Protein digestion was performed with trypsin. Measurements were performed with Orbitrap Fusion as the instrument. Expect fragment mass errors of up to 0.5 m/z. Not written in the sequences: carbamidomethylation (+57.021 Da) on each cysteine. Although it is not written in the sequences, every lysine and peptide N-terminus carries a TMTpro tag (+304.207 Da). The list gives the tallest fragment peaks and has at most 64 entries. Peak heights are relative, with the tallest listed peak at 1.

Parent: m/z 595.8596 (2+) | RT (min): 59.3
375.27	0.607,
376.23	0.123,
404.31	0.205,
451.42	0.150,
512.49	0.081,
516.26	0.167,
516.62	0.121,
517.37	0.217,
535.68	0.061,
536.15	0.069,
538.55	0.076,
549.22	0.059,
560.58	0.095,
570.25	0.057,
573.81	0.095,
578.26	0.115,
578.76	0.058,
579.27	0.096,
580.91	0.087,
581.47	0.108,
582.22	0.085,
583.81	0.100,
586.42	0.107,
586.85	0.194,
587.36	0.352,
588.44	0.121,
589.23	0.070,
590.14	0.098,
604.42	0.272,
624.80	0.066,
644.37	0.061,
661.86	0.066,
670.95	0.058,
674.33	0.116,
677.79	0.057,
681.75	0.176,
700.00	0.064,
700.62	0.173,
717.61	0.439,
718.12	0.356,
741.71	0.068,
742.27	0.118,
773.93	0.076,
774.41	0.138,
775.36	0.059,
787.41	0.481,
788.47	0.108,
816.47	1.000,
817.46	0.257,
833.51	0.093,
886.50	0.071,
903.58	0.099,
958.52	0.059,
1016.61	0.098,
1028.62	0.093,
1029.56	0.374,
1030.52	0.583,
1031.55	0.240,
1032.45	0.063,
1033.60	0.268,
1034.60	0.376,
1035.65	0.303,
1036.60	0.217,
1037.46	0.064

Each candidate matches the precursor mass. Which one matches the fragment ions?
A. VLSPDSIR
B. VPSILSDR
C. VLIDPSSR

A, namely VLSPDSIR. Series b and y, matched ions: 10 for A, 4 for B and 5 for C.

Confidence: 0.99
Peaks accounted for: y3 = 375.27, b1 = 404.31, b2 = 517.37, y5-NH3 = 570.25, b3-H2O = 586.42, prec-H2O++ = 586.85, y5 = 587.36, y5 isotope = 588.44, b3 = 604.42, y6 = 674.33, y7 = 787.41, y7 isotope = 788.47, b5 = 816.47, b5 isotope = 817.46, b6-NH3 = 886.50, b6 = 903.58, b7 = 1016.61